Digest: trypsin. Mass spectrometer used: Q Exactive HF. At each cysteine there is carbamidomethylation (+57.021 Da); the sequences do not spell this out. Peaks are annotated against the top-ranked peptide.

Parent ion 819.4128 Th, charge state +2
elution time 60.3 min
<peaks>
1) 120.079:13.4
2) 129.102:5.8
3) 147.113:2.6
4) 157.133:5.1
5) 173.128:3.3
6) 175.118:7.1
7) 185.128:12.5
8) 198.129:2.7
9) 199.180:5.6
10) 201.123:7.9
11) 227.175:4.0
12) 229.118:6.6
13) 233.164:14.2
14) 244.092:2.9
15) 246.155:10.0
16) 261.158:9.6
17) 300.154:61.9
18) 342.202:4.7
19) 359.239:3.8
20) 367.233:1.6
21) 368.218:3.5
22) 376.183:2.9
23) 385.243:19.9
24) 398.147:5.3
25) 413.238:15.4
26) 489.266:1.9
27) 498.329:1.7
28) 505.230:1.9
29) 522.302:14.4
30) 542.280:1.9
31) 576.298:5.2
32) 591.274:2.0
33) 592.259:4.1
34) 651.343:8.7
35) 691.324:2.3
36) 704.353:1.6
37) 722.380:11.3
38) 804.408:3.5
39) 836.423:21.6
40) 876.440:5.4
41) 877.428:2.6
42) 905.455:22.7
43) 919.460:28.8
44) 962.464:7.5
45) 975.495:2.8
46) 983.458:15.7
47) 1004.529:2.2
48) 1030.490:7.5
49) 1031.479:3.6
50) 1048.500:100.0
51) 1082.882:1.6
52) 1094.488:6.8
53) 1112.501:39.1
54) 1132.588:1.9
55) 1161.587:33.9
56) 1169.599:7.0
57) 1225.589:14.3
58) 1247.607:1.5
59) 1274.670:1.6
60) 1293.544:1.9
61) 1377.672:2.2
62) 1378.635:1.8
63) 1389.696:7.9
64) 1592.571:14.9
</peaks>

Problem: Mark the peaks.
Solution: 1048.500 y9-CH4SO | 300.154 b3 | 1112.501 y9 | 1161.587 y10-CH4SO | 919.460 y8-CH4SO | 836.423 y7 | 385.243 a4 | 983.458 y8 | 413.238 b4 | 522.302 y4 | 1225.589 y10 | 185.128 b2 | 722.380 y6 | 246.155 y2 | 651.343 y5 | 1389.696 y12-CH4SO | 175.118 y1 | 1094.488 y9-H2O | 157.133 a2 | 342.202 DLI internal | 359.239 y3 | 1274.670 y11-CH4SO

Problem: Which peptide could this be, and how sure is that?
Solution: LADLIEM(+15.99)NAEYIAR
How sure: almost certain

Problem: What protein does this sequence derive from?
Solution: Aldehyde dehydrogenase,putative (G4LWI3), residues 84 to 97; number of other genes with the same peptide: 1.

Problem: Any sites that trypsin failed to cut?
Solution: None.

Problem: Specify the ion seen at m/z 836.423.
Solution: The ion y7 gives the peak at m/z 836.423; it corresponds to the last 7 residues (NAEYIAR), charge 1+.